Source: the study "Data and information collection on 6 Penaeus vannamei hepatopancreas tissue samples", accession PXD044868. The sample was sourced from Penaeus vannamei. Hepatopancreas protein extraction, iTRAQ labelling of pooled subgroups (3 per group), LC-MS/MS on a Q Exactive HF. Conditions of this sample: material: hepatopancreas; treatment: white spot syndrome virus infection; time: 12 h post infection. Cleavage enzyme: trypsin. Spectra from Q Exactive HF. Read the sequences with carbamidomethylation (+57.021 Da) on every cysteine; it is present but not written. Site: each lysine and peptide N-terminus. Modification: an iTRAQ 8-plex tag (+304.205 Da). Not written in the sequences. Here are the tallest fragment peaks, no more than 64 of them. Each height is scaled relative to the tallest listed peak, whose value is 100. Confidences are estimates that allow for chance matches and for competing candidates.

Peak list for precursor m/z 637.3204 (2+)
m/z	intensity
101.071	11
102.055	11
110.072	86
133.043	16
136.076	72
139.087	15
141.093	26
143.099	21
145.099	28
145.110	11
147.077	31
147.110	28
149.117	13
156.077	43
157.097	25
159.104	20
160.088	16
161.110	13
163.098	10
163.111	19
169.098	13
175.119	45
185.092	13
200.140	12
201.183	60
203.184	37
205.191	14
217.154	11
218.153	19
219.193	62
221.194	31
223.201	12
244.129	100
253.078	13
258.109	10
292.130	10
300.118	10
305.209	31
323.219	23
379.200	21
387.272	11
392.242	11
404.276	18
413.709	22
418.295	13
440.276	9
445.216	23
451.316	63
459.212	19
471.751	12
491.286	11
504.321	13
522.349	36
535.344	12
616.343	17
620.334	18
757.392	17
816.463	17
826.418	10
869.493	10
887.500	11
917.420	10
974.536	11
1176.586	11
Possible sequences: {"WEHCLPQ": "98%"}
Molecular formula: C50[13C]7H84N15[15N]O15S; Precursor error: +2.7 ppm; Cleavages seen: 6 of 6; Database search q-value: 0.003; Measured neutral mass: 1272.626 Da; Peptide ends: one end was not made by the enzyme
Fragment ions:
mz,ion
101.071,Q immonium
102.055,E immonium
110.072,H immonium
133.043,C(cam) immonium
147.077,y1
244.129,y2
459.212,b4++
491.286,b1
620.334,b2
757.392,b3
917.420,b4